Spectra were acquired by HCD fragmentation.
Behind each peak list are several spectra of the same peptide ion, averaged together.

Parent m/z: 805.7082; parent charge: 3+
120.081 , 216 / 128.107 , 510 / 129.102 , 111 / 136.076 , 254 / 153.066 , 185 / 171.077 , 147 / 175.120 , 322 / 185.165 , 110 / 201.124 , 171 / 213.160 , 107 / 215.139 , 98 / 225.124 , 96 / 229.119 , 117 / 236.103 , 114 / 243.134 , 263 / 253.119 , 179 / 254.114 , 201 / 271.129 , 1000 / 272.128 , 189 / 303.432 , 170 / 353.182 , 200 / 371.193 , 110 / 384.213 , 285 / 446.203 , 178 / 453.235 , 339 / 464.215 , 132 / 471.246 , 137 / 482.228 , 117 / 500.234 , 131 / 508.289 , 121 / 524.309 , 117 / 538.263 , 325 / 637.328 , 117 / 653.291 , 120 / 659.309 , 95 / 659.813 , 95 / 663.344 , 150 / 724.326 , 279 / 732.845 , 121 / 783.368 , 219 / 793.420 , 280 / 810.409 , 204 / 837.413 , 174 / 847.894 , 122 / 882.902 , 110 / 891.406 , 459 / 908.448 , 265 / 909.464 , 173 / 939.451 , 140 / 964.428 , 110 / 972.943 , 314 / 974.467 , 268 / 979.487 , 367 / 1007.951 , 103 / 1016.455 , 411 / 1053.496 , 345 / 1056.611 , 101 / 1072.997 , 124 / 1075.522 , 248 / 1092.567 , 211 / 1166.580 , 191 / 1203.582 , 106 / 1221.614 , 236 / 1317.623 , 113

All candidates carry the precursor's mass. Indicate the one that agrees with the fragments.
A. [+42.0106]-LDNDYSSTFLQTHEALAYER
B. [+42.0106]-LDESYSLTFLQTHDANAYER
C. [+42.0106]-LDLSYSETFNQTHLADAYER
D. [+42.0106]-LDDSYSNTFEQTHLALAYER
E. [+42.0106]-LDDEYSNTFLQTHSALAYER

[+42.0106]-LDLSYSETFNQTHLADAYER (C). The matched b and y ions number 6 for A, 9 for B, 20 for C, 6 for D and 6 for E.

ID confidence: 99%
Assigned peaks:
- y1, 175.120
- y4, 538.263
- y5, 653.291
- y6, 724.326
- y7, 837.413
- y8, 974.467
- y9, 1075.522
- y10, 1203.582
- y11, 1317.623
- y11(2+), 659.309
- y12(2+), 732.845
- y13(2+), 783.368
- y14(2+), 847.894
- y15(2+), 891.406
- y16(2+), 972.943
- y17(2+), 1016.455
- y18(2+), 1072.997
- b2, 271.129
- b3, 384.213
- b4, 471.246
- y15-NH3(2+), 882.902
- y16-NH3(2+), 964.428
- y17-NH3(2+), 1007.951
- b2-H2O, 253.119
- b4-H2O, 453.235
- a1, 128.107
- a2, 243.134
- int LS, 201.124
- int DL, 229.119
- int LADA, 371.193
- imm F, 120.081
- imm Y, 136.076
- b2+i, 272.128
- y11(2+)+i, 659.813